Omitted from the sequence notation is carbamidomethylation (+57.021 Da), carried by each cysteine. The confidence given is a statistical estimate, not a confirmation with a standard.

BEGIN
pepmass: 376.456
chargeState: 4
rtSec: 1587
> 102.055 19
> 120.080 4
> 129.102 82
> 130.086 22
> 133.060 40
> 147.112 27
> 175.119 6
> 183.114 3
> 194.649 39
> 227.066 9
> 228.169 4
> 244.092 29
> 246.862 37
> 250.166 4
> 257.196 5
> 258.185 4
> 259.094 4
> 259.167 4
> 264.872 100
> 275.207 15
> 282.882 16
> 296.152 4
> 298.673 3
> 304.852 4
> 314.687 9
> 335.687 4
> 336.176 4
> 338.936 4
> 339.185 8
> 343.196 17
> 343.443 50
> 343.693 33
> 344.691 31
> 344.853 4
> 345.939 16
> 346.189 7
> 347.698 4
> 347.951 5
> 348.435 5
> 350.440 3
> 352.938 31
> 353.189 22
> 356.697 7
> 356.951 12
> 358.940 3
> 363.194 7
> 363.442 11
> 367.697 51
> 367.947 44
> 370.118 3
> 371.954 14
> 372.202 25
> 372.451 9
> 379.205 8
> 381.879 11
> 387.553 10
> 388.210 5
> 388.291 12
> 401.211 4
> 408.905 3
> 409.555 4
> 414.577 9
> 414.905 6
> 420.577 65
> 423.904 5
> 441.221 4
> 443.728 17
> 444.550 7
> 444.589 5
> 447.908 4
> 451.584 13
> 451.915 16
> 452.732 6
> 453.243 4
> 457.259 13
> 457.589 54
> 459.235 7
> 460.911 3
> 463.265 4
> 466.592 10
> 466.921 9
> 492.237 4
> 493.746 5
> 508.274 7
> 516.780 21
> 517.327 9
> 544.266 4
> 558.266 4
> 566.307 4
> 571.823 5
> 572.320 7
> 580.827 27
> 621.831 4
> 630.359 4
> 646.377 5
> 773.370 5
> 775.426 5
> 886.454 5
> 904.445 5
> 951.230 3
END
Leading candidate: DQVKKEEEELKK - 0.99
PTMs: none; Molecular formula: C64H111N17O24; Calculated mass: 1501.7988 Da; Intensity explained: 41%; Cleavages seen: 11 of 11; From protein: Early endosome antigen 1 (EEA1, Q15075); Location: 1198-1209; Organism: Homo sapiens; Stretches of unproven order: none
Ions assigned: 147.112 -> y1, 275.207 -> y2, 388.291 -> y3, 194.649 -> y3(2+), 517.327 -> y4, 259.167 -> y4(2+), 646.377 -> y5, 775.426 -> y6, 388.210 -> y6(2+), 904.445 -> y7, 452.732 -> y7(2+), 516.780 -> y8(2+), 344.853 -> y8(3+), 580.827 -> y9(2+), 387.553 -> y9(3+), 630.359 -> y10(2+), 420.577 -> y10(3+), 463.265 -> y11(3+), 347.698 -> y11(4+), 244.092 -> b2, 493.746 -> b8(2+), 558.266 -> b9(2+), 129.102 -> y1-H2O, 130.086 -> y1-NH3, 257.196 -> y2-H2O, 258.185 -> y2-NH3, 250.166 -> y4-H2O(2+), 314.687 -> y5-H2O(2+), 379.205 -> y6-H2O(2+), 886.454 -> y7-H2O, 443.728 -> y7-H2O(2+), 508.274 -> y8-NH3(2+), 571.823 -> y9-H2O(2+), 572.320 -> y9-NH3(2+), 227.066 -> b2-NH3, 453.243 -> b4-H2O, 371.954 -> parent-H2O(4+), 372.202 -> parent-NH3(4+), 102.055 -> imm. E, 347.951 -> y11(4+)+i, 372.451 -> parent-NH3(4+)+i

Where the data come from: The biological material was derived from Homo sapiens. The protease here was trypsin. Fragmentation was done with HCD.